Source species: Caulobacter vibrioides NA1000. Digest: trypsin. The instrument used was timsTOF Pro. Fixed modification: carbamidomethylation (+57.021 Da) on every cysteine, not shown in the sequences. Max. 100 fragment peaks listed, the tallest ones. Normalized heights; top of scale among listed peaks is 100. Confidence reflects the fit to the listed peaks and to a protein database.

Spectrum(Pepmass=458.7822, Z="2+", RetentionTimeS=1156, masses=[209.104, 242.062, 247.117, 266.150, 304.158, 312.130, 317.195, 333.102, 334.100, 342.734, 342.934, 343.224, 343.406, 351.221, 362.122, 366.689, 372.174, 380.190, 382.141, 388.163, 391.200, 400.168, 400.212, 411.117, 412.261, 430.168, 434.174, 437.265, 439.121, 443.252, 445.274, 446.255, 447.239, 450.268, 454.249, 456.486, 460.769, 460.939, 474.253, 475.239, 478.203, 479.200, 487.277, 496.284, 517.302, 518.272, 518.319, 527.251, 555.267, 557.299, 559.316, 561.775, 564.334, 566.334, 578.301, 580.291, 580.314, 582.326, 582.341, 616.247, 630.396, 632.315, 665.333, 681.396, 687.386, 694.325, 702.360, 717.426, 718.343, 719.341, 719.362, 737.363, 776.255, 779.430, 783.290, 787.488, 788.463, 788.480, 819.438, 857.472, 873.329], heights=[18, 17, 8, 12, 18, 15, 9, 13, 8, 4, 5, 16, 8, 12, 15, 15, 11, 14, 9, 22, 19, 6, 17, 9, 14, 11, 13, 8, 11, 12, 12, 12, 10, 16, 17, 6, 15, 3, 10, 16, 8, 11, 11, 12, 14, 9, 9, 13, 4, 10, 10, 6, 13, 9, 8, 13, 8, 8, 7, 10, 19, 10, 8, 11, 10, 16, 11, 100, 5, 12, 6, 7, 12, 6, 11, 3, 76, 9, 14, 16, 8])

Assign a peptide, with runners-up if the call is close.
KASLSIAAR
How sure: 99%

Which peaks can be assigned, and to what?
{"y7": 717.426, "y8": 788.463, "y6": 630.396, "prec-NH3^2+": 450.268, "y5": 517.302, "y3": 317.195}

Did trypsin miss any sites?
The peptide has 1, after K1.